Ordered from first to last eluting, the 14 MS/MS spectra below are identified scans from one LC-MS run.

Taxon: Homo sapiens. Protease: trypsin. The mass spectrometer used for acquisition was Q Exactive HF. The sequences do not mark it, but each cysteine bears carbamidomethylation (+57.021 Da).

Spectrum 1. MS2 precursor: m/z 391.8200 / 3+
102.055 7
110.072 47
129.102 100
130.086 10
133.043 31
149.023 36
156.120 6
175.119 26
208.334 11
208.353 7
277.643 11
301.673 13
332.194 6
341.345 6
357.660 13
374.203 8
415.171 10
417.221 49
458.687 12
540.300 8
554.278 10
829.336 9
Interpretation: CPSDCHGQGR
Est. probability: 90%
PTMs: only the fixed ones
Backbone bonds with an ion: 6 of 9
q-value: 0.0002
Peak labels: 110.072 [imm(H)], 133.043 [a1], 175.119 [y1], 277.643 [y5^2], 357.660 [y6^2], 415.171 [y7^2], 417.221 [y4], 458.687 [y8^2], 554.278 [y5], 829.336 [y7]

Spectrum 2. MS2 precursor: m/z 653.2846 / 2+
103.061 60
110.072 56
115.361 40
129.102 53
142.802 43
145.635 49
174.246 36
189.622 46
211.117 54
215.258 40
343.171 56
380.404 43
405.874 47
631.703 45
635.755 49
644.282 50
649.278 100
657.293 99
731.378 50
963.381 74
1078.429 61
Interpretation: ARDQADQECGR
Est. probability: 90%
PTMs: only the fixed ones
Backbone bonds with an ion: 3 of 10
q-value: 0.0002
Peak labels: 211.117 [b2-17], 343.171 [b3], 644.282 [p-18^2], 649.278 [y5], 657.293 [b6], 963.381 [y8], 1078.429 [y9]

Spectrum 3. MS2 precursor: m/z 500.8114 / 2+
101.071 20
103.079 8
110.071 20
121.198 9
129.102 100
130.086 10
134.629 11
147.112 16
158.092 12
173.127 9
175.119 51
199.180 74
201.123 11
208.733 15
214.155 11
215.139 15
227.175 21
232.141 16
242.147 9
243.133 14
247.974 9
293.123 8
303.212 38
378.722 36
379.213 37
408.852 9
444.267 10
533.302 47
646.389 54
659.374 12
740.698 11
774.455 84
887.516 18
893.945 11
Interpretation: LLQLTEKR
Est. probability: 99%
PTMs: none
Backbone bonds with an ion: 6 of 7
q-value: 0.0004
Peak labels: 101.071 [imm(Q)], 158.092 [y1-17], 175.119 [y1], 199.180 [a2], 214.155 [int. LQ-28], 215.139 [int. LT], 227.175 [b2], 242.147 [int. LQ], 303.212 [y2], 378.722 [y6-18^2], 379.213 [y6-17^2], 444.267 [y7^2], 533.302 [y4], 646.389 [y5], 774.455 [y6], 887.516 [y7]

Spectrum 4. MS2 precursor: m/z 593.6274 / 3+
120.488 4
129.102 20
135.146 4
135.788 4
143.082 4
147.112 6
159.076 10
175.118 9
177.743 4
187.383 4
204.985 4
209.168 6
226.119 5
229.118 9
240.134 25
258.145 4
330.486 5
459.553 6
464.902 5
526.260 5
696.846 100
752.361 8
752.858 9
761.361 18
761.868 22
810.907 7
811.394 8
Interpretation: GTVEPQLEARGDSTYR
Est. probability: 90%
PTMs: none
Backbone bonds with an ion: 5 of 15
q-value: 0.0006
Peak labels: 159.076 [b2], 175.118 [y1], 226.119 [int. PQ], 229.118 [int. VE], 240.134 [b3-18], 258.145 [b3], 526.260 [y4], 696.846 [y12^2], 752.361 [y13-18^2], 752.858 [y13-17^2], 761.361 [y13^2], 761.868 [y13^2 M+1], 810.907 [y14^2]

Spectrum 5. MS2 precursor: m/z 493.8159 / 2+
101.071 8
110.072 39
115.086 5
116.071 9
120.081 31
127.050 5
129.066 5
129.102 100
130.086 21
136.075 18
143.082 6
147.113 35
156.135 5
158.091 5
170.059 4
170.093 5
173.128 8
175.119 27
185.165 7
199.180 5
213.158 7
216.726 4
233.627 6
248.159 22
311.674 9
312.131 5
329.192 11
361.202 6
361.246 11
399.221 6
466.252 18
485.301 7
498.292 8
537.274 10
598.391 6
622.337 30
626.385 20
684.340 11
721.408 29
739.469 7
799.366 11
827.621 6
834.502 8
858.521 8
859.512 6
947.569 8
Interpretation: KGDLLVLTK
Est. probability: 99%
PTMs: none
Backbone bonds with an ion: 4 of 8
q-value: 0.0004
Peak labels: 129.102 [y1-18], 130.086 [y1-17], 147.113 [y1], 248.159 [y2], 361.246 [y3], 399.221 [int. GDLL], 485.301 [p-17^2], 598.391 [a6], 626.385 [b6], 739.469 [b7], 858.521 [y8]

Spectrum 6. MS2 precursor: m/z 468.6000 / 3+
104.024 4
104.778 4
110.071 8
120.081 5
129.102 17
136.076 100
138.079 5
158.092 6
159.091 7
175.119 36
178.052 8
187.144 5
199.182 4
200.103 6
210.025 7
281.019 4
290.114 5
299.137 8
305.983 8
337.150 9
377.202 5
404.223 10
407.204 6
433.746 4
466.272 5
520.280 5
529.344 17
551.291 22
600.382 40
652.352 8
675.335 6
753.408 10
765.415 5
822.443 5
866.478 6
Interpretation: QPQAIITWYKR
Est. probability: 99%
PTMs: none
Backbone bonds with an ion: 5 of 10
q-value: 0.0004
Peak labels: 136.076 [imm(Y)], 158.092 [y1-17], 159.091 [imm(W)], 175.119 [y1], 200.103 [int. QA], 337.150 [b3-17], 377.202 [y5^2], 407.204 [b4-18], 433.746 [y6^2], 466.272 [y3], 520.280 [b5-18], 652.352 [y4], 753.408 [y5], 866.478 [y6]

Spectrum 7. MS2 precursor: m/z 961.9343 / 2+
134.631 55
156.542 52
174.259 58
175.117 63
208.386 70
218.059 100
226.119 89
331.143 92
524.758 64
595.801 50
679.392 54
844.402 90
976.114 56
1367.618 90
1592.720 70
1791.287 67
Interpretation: CGLPQTYCVSGPNQWR
Est. probability: 90%
PTMs: only the fixed ones
Backbone bonds with an ion: 5 of 15
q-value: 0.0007
Peak labels: 175.117 [y1], 218.059 [b2], 226.119 [int. PQ], 331.143 [b3], 844.402 [y7], 1367.618 [y11], 1592.720 [y13]

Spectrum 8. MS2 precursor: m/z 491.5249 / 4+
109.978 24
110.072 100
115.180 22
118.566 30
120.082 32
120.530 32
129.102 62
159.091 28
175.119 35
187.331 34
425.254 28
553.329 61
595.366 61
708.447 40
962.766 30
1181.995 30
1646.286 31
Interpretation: QKVEMELPGDKIGLHLR
Est. probability: 90%
PTMs: none
Backbone bonds with an ion: 5 of 16
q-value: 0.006
Peak labels: 110.072 [imm(H)], 175.119 [y1], 425.254 [y3], 553.329 [y10^2], 595.366 [y5], 708.447 [y6]

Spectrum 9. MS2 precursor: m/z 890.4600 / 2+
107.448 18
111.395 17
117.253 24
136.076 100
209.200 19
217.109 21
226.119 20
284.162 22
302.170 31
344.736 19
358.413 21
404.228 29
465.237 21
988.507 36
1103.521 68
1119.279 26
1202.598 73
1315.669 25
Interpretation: TTVYIVDIQDIDSAAR
Est. probability: 90%
PTMs: none
Backbone bonds with an ion: 6 of 15
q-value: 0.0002
Peak labels: 136.076 [imm(Y)], 284.162 [b3-18], 302.170 [b3], 404.228 [y4], 465.237 [b4], 988.507 [y9], 1103.521 [y10], 1202.598 [y11], 1315.669 [y12]

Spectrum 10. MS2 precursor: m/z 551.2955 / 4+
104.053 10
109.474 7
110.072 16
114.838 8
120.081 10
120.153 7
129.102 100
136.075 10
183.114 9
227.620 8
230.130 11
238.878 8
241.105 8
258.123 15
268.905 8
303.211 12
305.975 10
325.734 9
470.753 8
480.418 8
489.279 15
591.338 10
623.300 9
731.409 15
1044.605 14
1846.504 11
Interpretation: MKQVEELYHSLLELGEKR
Est. probability: 90%
PTMs: none
Backbone bonds with an ion: 6 of 17
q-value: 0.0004
Peak labels: 104.053 [imm(M)], 110.072 [imm(H)], 136.075 [imm(Y)], 303.211 [y2], 489.279 [y4], 591.338 [y10^2], 623.300 [b10^2], 731.409 [y6], 1044.605 [y9]

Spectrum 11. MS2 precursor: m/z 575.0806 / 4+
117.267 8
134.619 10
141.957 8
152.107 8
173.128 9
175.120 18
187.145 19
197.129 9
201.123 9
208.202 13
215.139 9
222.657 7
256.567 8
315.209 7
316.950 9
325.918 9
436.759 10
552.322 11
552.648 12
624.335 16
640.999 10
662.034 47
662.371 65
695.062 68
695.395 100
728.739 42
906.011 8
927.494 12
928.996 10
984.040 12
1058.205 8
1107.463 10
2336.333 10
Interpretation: LTVLSEERAALLELWELRR
Est. probability: 99%
PTMs: none
Backbone bonds with an ion: 9 of 18
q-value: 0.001
Peak labels: 173.128 [int. TV-28], 175.120 [y1], 187.145 [a2], 197.129 [b2-18], 201.123 [int. TV], 215.139 [b2], 222.657 [y3^2], 436.759 [y6^2], 552.322 [y13^3], 624.335 [y15^3], 662.034 [y16^3], 662.371 [y16^3 M+1], 695.062 [y17^3], 695.395 [y17^3 M+1], 728.739 [y18^3], 927.494 [b16^2], 984.040 [b17^2]

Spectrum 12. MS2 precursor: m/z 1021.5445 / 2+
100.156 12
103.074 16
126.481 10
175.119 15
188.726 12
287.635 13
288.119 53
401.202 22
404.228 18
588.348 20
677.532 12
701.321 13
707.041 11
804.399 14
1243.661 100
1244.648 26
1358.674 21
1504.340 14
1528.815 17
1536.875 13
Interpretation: SAELLGLDPTQLTDALTQR
Est. probability: 90%
PTMs: none
Backbone bonds with an ion: 8 of 18
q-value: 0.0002
Peak labels: 175.119 [y1], 288.119 [b3], 401.202 [b4], 404.228 [y3], 588.348 [y5], 1243.661 [y11], 1358.674 [y12], 1528.815 [y14]

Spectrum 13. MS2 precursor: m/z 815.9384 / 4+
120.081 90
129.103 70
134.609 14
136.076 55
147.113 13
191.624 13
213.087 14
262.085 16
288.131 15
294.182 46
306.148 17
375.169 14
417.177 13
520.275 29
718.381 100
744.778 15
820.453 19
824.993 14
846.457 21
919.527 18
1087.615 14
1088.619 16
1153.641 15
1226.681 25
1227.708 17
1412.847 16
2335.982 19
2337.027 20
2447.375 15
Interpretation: FGTECTLGYLDLLEHVLVILQKPTPEFK
Est. probability: 90%
PTMs: only the fixed ones
Backbone bonds with an ion: 11 of 27
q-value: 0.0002
Peak labels: 120.081 [imm(F)], 129.103 [y1-18], 136.076 [imm(Y)], 147.113 [y1], 262.085 [int. CT], 288.131 [b3-18], 294.182 [y2], 306.148 [b3], 375.169 [int. CTL], 417.177 [b4-18], 520.275 [y4], 718.381 [y6], 744.778 [y19^3], 824.993 [y14^2], 846.457 [y7], 1087.615 [y9], 1088.619 [y9 M+1], 1226.681 [y21^2], 1412.847 [y12]

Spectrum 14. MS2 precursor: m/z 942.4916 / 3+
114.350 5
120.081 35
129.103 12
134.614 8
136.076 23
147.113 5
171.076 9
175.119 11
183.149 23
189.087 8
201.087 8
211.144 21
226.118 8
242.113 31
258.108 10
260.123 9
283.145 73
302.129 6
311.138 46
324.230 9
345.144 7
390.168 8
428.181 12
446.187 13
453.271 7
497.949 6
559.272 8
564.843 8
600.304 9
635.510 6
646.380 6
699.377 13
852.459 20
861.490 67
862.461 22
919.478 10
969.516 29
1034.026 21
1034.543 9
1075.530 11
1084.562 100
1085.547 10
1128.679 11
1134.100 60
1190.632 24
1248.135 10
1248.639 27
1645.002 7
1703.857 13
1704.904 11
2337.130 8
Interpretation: TSAADLVTETDHLVEDLIISELRER
Est. probability: 90%
PTMs: none
Backbone bonds with an ion: 11 of 24
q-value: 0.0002
Peak labels: 171.076 [b2-18], 175.119 [y1], 189.087 [b2], 242.113 [b3-18], 258.108 [int. AAD], 260.123 [b3], 428.181 [b5-18], 446.187 [b5], 559.272 [b6], 564.843 [y9^2], 852.459 [y14-18^2], 861.490 [y14^2], 969.516 [y16^2], 1034.026 [y17^2], 1084.562 [y18^2], 1128.679 [y9], 1134.100 [y19^2], 1190.632 [y20^2], 1248.135 [y21^2], 1248.639 [y21^2 M+1], 1704.904 [y14-17]